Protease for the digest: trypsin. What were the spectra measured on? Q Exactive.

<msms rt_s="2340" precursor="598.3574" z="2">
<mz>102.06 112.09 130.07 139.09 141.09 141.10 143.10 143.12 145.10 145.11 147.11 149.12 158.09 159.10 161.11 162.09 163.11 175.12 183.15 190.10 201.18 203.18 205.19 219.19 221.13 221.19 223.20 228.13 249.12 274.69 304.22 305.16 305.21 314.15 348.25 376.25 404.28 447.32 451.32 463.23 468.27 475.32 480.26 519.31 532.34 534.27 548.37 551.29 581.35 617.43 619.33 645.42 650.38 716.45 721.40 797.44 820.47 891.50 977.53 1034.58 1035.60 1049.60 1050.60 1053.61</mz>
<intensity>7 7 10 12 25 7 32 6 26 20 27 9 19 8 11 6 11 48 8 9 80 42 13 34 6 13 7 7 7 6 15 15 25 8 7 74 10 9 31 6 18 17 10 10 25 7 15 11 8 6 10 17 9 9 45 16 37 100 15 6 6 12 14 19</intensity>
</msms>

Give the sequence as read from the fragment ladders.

The precursor, m/z 598.3574 with charge state 2+, has neutral mass 1194.700 Da.

y ladder (C-terminus first), start = water + proton (19.018):
y1 175.12: +156.10 = R
y 480.26: +305.14 = an open gap
y 551.29: +71.03 = A
y 721.40: +170.11 = possibly A + V, or G + L/I (order not shown)
y 820.47: +99.07 = V
From the final y ion to the whole peptide (MH+): 375.24 = A with the terminal +304.21

In the b series, reading runs from the N-terminus and begins at a proton (1.007):
b1 376.25: +375.24 = A with the terminal +304.21
b2 475.32: +99.07 = V
b3 532.34: +57.02 = G
b4 645.42: +113.08 = L/I
b5 716.45: +71.03 = A

These singly charged ions give only part of the sequence: [iTRAQ8plex]-AVGLA[305.14 Da]R. Mass does not tell L from I, so L stands for either.

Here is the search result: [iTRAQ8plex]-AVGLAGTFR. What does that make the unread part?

- GTF: calculated 305.138, observed 305.14
Calculated mass 1194.703 Da; observed 1194.700 Da.

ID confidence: 0.99
Fragment assignments: b1+ at 376.25; y1+ at 175.12; y7+ at 721.40; y8+ at 820.47; b3+ at 532.34; y1-NH3+ at 158.09; b4+ at 645.42; b2+ at 475.32; y2-NH3+ at 305.16; y5+ at 551.29; y4+ at 480.26; b5+ at 716.45; a2+ at 447.32; a1+ at 348.25; y5-NH3+ at 534.27; immonium R-NH3 at 112.09; a4+ at 617.43; y4-NH3+ at 463.23